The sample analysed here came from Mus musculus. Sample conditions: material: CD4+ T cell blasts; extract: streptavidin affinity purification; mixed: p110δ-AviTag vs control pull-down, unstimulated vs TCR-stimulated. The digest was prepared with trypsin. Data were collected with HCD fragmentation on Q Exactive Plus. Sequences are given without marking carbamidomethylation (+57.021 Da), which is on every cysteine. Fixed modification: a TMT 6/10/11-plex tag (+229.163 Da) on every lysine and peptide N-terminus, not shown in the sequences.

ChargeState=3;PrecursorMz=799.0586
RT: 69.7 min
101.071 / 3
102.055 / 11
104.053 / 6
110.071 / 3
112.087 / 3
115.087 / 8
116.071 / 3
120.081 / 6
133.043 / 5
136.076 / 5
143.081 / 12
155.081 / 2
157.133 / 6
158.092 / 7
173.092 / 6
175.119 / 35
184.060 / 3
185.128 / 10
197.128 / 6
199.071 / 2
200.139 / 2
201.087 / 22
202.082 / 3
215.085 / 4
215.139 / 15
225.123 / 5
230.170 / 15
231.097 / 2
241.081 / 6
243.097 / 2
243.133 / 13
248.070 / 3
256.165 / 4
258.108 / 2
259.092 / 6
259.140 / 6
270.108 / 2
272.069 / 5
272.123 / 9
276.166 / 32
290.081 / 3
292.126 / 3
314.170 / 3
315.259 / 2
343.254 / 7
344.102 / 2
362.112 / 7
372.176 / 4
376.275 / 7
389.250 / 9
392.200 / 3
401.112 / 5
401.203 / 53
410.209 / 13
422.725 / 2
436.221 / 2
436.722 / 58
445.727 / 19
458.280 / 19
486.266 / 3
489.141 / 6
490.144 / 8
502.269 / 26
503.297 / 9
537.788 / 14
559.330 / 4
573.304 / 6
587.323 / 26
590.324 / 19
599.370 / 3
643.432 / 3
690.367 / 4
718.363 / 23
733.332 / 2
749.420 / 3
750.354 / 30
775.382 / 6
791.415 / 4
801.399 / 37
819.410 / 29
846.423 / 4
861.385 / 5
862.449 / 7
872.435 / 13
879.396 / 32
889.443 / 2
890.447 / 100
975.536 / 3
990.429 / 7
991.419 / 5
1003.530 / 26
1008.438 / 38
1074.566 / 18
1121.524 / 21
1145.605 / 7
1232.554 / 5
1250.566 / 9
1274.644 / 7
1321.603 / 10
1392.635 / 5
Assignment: LDEMTALAAELEECSNITR (very high)
PTMs: only the fixed ones; Formula: C96[13C]4H168N25[15N]O37S2; Monoisotopic mass: 2394.1610 Da; Explained intensity: 75%; Cleavages seen: 18 of 18; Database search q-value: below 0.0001; Precursor neutral mass: 2394.154 Da; Order not fixed by the main ion series: none
Peak assignments: [(175.119, "y(1)+"), (276.166, "y(2)+"), (389.250, "y(3)+"), (503.297, "y(4)+"), (590.324, "y(5)+"), (750.354, "y(6)+"), (879.396, "y(7)+"), (1008.438, "y(8)+"), (1121.524, "y(9)+"), (1250.566, "y(10)+"), (1321.603, "y(11)+"), (1392.635, "y(12)+"), (343.254, "b(1)+"), (458.280, "b(2)+"), (587.323, "b(3)+"), (718.363, "b(4)+"), (819.410, "b(5)+"), (890.447, "b(6)+"), (1003.530, "b(7)+"), (1074.566, "b(8)+"), (1145.605, "b(9)+"), (1274.644, "b(10)+"), (158.092, "y(1)-NH3+"), (259.140, "y(2)-NH3+"), (486.266, "y(4)-NH3+"), (733.332, "y(6)-NH3+"), (861.385, "y(7)-H2O+"), (990.429, "y(8)-H2O+"), (991.419, "y(8)-NH3+"), (1232.554, "y(10)-H2O+"), (801.399, "b(5)-H2O+"), (872.435, "b(6)-H2O+"), (315.259, "a(1)+"), (559.330, "a(3)+"), (690.367, "a(4)+"), (791.415, "a(5)+"), (862.449, "a(6)+"), (975.536, "a(7)+"), (115.087, "internal AA-CO"), (143.081, "internal AA"), (155.081, "internal TA-H2O"), (157.133, "internal AL-CO"), (173.092, "internal TA"), (185.128, "internal AL"), (197.128, "internal IT-H2O"), (201.087, "internal AE"), (202.082, "internal SN"), (215.139, "internal IT"), (225.123, "internal EL-H2O"), (231.097, "internal EE-CO"), (241.081, "internal EE-H2O"), (243.133, "internal EL"), (248.070, "internal CS"), (256.165, "internal ALA"), (259.092, "internal EE"), (272.069, "internal EC-H2O"), (272.123, "internal AAE"), (290.081, "internal EC"), (314.170, "internal AEL"), (344.102, "internal CSN-H2O"), (362.112, "internal CSN"), (372.176, "internal ELE"), (102.055, "immonium E"), (104.053, "immonium M"), (112.087, "immonium R-NH3"), (133.043, "immonium C(cam)"), (230.170, "whole tag")]